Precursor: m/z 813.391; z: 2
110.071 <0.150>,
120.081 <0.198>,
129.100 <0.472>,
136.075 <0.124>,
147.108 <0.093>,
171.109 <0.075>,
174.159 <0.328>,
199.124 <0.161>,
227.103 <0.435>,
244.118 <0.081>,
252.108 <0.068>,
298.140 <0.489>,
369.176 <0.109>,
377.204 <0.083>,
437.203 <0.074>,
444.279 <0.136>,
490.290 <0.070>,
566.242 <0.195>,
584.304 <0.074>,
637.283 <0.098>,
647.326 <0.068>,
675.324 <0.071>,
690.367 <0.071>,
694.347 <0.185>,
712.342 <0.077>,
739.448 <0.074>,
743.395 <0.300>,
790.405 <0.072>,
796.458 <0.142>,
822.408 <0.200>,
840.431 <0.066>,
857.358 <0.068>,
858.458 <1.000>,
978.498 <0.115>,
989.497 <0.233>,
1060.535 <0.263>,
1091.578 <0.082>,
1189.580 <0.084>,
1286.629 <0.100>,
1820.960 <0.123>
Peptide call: (-17.03)-QDLPEAMPAAEITEK (very strong)
Calculated monoisotopic mass: 1624.7654 Da; Intensity explained: 46%; Bonds covered: 8 of 14; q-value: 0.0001; Residues whose order the peaks leave open: Q1-L3, P8-A9, A10-E11, T13-K15
Fragment annotation: {"y8": 858.458, "internal PEA": 298.140, "y7-H2O": 743.395, "y10": 1060.535, "y9": 989.497, "b5": 566.242, "internal PAAE": 369.176, "y12": 1286.629, "b6": 637.283, "y11": 1189.580, "y3": 377.204, "b4": 437.203, "y6": 690.367, "y4": 490.290}

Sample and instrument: The proteins had been digested by trypsin.